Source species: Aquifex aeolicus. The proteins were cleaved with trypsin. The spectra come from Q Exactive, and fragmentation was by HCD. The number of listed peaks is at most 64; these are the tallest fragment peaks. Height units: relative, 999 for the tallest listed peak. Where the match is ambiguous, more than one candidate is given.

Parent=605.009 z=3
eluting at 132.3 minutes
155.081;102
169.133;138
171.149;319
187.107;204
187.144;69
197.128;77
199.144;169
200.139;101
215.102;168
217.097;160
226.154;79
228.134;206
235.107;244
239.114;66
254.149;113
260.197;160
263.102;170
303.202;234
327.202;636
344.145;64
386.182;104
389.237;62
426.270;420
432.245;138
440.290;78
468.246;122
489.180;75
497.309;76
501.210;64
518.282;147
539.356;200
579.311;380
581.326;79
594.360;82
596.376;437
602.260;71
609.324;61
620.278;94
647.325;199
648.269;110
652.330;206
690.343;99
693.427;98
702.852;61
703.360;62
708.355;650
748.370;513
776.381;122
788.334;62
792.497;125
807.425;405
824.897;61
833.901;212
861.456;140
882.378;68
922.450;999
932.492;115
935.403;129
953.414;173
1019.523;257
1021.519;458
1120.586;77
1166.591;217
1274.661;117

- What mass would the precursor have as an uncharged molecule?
  M = (m/z − 1.00728) × 3 = 1812.005 Da.

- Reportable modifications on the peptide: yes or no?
  Negative.

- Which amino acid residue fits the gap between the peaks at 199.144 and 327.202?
  For a gap of 128.058, the match is glutamine (Q), with residue mass 128.059.

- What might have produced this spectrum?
  VVQVIGPVVDVEFEGVK, 0.99

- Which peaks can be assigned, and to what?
  155.081 = GP internal | 169.133 = PV-CO internal | 171.149 = a2 | 187.107 = VD-CO internal | 197.128 = PV internal | 199.144 = b2 | 200.139 = VQ-CO internal | 215.102 = VD internal | 228.134 = VQ internal | 254.149 = GPV internal | 303.202 = y3 | 327.202 = b3 | 344.145 = DVE internal | 426.270 = b4 | 432.245 = y4 | 539.356 = b5 | 579.311 = y5 | 596.376 = b6 | 609.324 = y11++ | 690.343 = y6-H2O | 693.427 = b7 | 708.355 = y6 | 792.497 = b8 | 807.425 = y7 | 922.450 = y8 | 1021.519 = y9 | 1120.586 = y10 | 1274.661 = y12
Probably mixed in: FDFTHFSALTEEELK (3+), giving 260.197 = y2 | 263.102 = b2 | 389.237 = y3 | 518.282 = y4 | 647.325 = y5 | 748.370 = y6 | 861.456 = y7 | 882.378 = b7 | 932.492 = y8 | 953.414 = b8 | 1019.523 = y9 | 1166.591 = y10